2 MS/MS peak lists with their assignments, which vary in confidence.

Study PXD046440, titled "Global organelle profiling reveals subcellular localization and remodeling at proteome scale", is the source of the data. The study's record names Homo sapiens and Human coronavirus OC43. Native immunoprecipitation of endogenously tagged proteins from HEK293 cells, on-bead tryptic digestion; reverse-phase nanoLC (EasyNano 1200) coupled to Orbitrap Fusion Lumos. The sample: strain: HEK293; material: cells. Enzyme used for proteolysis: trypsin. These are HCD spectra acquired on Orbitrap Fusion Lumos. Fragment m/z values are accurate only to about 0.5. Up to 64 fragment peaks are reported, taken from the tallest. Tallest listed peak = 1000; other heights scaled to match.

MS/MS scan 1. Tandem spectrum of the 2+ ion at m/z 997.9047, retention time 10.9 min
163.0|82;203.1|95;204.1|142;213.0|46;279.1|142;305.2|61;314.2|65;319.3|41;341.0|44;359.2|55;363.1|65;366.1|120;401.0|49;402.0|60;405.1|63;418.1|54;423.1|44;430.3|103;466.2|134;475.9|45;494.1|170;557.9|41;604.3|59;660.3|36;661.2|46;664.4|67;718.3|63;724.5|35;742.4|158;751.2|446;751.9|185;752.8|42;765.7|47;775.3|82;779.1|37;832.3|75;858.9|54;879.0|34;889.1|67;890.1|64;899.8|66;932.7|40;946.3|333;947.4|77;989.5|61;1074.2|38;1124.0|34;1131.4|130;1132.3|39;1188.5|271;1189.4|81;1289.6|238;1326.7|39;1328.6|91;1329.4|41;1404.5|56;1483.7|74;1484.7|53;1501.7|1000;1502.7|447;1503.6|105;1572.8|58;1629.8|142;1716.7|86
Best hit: MM[Oxidation]SGAPDTGGQGGGGGGGGGGGSGR
Estimated probability: 0.60
Next best: M[Oxidation]MSGAPDTGGQGGGGGGGGGGGSGR (prob. 0.35)
Annotation for the first candidate:
  279.1 b2
  319.3 y3
  359.2 y4-NH3
  366.1 b3
  405.1 b4-H2O
  423.1 b4
  466.2 a5
  494.1 b5
  604.3 y8
  661.2 y9
  718.3 y10
  742.4 y20-H2O^2+
  751.2 y20^2+
  775.3 y11
  832.3 y12
  858.9 y23^2+
  946.3 y14
  947.4 y14 iso1
  1131.4 y16
  1132.3 y16 iso1
  1188.5 y17
  1189.4 y17 iso1
  1289.6 y18
  1404.5 y19
  1483.7 y20-H2O
  1501.7 y20
  1502.7 y20 iso1
  1629.8 y22
  1716.7 y23

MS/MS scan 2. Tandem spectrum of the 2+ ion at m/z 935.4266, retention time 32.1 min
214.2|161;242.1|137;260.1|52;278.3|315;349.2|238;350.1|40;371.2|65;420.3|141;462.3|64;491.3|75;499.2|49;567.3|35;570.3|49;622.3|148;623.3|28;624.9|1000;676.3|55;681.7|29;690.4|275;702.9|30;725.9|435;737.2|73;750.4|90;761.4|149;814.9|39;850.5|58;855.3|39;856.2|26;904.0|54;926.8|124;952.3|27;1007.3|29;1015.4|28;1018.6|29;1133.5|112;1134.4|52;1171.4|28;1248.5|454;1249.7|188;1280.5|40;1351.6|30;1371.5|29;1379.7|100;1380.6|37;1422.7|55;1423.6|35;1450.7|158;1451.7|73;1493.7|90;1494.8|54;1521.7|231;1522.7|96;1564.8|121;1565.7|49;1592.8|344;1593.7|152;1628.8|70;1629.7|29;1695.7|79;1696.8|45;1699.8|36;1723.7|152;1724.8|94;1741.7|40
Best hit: [Carbamidomethyl]-LAEQAERYDDMAAAMK
Estimated probability: 0.75
Annotation:
  214.2 a2
  242.1 b2
  278.3 y2
  349.2 y3
  350.1 y3 iso1
  371.2 b3
  420.3 y4
  491.3 y5
  567.3 b9^2+
  570.3 b5
  622.3 y6
  623.3 y6 iso1
  624.9 b10^2+
  690.4 b11^2+
  725.9 b12^2+
  737.2 y7
  750.4 y13^2+
  761.4 b13^2+
  814.9 y14^2+
  850.5 y15^2+
  1015.4 y9
  1018.6 b8
  1133.5 b9
  1134.4 b9 iso1
  1171.4 y10
  1248.5 b10
  1249.7 b10 iso1
  1351.6 a11
  1371.5 y12
  1379.7 b11
  1380.6 b11 iso1
  1422.7 a12
  1450.7 b12
  1451.7 b12 iso1
  1493.7 a13
  1521.7 b13
  1522.7 b13 iso1
  1564.8 a14
  1592.8 b14
  1593.7 b14 iso1
  1628.8 y14
  1629.7 y14 iso1
  1695.7 a15
  1699.8 y15
  1723.7 b15
  1724.8 b15 iso1